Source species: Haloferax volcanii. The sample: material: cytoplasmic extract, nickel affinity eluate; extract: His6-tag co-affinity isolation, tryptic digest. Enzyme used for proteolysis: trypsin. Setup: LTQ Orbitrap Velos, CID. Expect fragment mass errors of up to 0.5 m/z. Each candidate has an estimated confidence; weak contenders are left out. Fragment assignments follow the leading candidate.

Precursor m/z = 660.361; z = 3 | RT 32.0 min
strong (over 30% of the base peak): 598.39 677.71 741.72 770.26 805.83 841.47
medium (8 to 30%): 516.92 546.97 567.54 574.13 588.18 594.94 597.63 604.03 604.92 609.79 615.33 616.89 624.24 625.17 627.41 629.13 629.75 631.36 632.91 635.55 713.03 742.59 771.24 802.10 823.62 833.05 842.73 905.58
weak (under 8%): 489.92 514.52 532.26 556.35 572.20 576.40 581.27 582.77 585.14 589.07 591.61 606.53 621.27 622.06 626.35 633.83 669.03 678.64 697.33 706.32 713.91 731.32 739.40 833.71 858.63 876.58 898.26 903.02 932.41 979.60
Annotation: y11^2+ = 629.13, y12^2+ = 677.71, y13^2+ = 713.03, y14^2+ = 741.72, y15^2+ = 770.26, y16^2+ = 805.83
Possible sequences:
- AVQAAGGAPENPGRVSELKK (confidence 90%)
Monoisotopic mass: 1978.0596 Da | Bonds covered: 6 of 19 | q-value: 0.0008 | From protein: Large ribosomal subunit protein uL29 (rpmC, A0A6C0V2W0) | Protein's organism: Haloferax volcanii | Precursor neutral mass: 1978.061 Da